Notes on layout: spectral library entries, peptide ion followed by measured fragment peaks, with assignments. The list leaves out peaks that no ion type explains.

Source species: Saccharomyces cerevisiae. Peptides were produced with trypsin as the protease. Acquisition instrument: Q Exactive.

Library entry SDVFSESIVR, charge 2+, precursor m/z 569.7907
936.510;14 y8
837.442;100 y7
819.428;8 y7-H2O
690.375;73 y6
603.342;22 y5
474.302;24 y4
302.132;26 b3
274.137;5 a3
203.065;27 b2
201.123;6 int. SI
175.118;16 y1
175.070;21 a2
120.080;41 imm(F)
86.097;95 imm(L/I)
84.045;4 imm(E-H2O)
Estimated probability: 0.99

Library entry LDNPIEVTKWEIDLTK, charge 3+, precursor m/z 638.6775
1361.714;31 y11
1232.678;26 y10
1133.615;44 y9
1032.572;29 y8
904.470;70 y7
886.464;9 y7-H2O
786.936;39 y13++ iso1
786.436;37 y13++
777.431;6 y13-H2O++
737.906;6 y12++
718.397;31 y6
681.371;9 y11++
672.358;8 y11-H2O++
589.354;27 y5
476.272;18 y4
454.227;17 int. NPIE
439.255;18 int. PIEV
361.244;31 y3
343.160;9 b3
342.202;5 int. IEV
340.185;44 int. PIE
327.129;10 int. DNP
326.131;5 b3-NH3
325.187;17 int. NPI
248.159;47 y2
243.132;6 int. IE
230.150;20 y2-H2O
230.074;12 int. DN
229.118;79 b2
215.140;6 int. LT
212.103;6 int. NP
211.143;26 int. PI
211.109;4 b2-H2O
201.123;100 a2
187.144;7 int. LT-CO
183.148;73 int. PI-CO
159.091;7 imm(W)
147.113;35 y1
Estimated probability: 0.99

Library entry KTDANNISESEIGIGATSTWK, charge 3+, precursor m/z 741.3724
1359.640;17 b13
1189.531;39 b11
1060.486;4 b10
1042.478;9 b10-H2O
1033.561;19 y10
973.454;13 b9
920.478;78 y9
863.458;21 y8
844.405;5 b8
757.380;23 b7
750.375;100 y7
732.364;4 y7-H2O
693.352;17 y6
644.297;14 b6
622.317;13 y5
521.270;11 y4
434.237;4 y3
333.192;15 y2
217.080;16 int. TD
199.071;12 int. TD-H2O
171.113;4 int. IG
Estimated probability: 0.99

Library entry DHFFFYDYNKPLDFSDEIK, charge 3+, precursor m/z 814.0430
1468.735;2 y12
1305.665;4 y11
1249.496;6 b9
1191.619;7 y10
1135.441;8 b8
1107.448;4 a8
1063.526;88 y9
1046.512;4 y9-H2O iso1
1045.515;4 y9-H2O
1020.973;2 y16++
972.383;19 b7
966.472;10 y8
954.379;5 b7-H2O
857.360;11 b6
853.388;14 y7
738.365;14 y6
694.294;15 b5
675.300;7 int. PLDFSD
666.299;5 a5
591.297;5 y5
547.227;19 b4
532.269;4 y9++
529.216;4 b4-H2O
519.233;5 a4
504.265;2 y4
426.165;6 int. FYD
400.160;50 b3
389.238;5 y3
382.148;9 b3-H2O
371.228;6 y3-H2O
332.109;2 int. SDE
326.169;13 int. PLD
295.143;14 int. FF
285.133;4 int. HF
279.097;6 int. YD
278.112;4 int. YN
267.148;11 int. FF-CO
260.196;15 y2
253.092;100 b2
251.101;5 int. YD-CO
243.146;8 int. NK
235.082;9 b2-H2O
225.097;13 a2
Estimated probability: 0.99